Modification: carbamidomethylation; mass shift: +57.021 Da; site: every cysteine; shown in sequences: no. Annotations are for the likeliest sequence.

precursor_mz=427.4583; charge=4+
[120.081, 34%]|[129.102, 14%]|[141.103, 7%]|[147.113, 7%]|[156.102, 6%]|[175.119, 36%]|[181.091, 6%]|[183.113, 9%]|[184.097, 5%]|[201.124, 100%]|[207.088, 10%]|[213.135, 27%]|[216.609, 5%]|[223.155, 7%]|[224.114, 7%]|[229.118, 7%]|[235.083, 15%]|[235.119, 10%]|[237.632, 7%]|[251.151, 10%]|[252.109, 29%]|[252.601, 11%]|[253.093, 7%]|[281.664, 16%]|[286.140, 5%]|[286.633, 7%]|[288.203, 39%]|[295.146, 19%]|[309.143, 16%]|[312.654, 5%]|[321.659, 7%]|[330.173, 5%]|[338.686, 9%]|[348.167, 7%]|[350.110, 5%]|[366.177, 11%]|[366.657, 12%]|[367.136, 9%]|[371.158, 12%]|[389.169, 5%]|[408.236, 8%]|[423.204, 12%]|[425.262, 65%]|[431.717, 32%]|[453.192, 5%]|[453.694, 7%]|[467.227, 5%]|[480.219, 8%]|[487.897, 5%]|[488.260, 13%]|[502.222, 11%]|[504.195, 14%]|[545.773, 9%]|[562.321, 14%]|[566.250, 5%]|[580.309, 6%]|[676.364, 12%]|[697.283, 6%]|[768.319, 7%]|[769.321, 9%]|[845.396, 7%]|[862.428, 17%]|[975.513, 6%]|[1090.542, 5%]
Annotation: y1 at 175.119; y2 at 288.203; y3 at 425.262; y3^2 at 213.135; y4 at 562.321; y4^2 at 281.664; y5 at 676.364; y5^2 at 338.686; y7 at 862.428; y7^2 at 431.717; y8 at 975.513; y8^2 at 488.260; y9 at 1090.542; y9^2 at 545.773; b2 at 229.118; b3 at 366.177; b4 at 480.219; b5^2 at 309.143; b6^2 at 366.657; b7 at 845.396; b7^2 at 423.204; y3-NH3 at 408.236; y5-NH3^2 at 330.173; b3-H2O at 348.167; a2 at 201.124; int LH-CO at 223.155; int HN-CO at 224.114; int LH at 251.151; int HN at 252.109; int HD at 253.093; int DLG at 286.140; int NHD at 367.136; int HNH at 389.169; int HNHD at 504.195
Putative peptide: DLHNHDLGENHHLR
ID confidence: 0.99
Alternatives: none in contention
PTMs: none; Molecular formula: C71H107N27O23; Protein: Polypyrimidine tract-binding protein 1 (PTBP1, P26599); Residues: 536-549; Species: Homo sapiens

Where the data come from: Sampled organism(s): Homo sapiens. Sample details: clinical group: histologically normal; time: fetal; material: liver; extract: basic reversed-phase peptide fractionation; method: basic reversed-phase fractionation, LTQ Orbitrap Elite; fraction: 11. How were the ions fragmented? By HCD.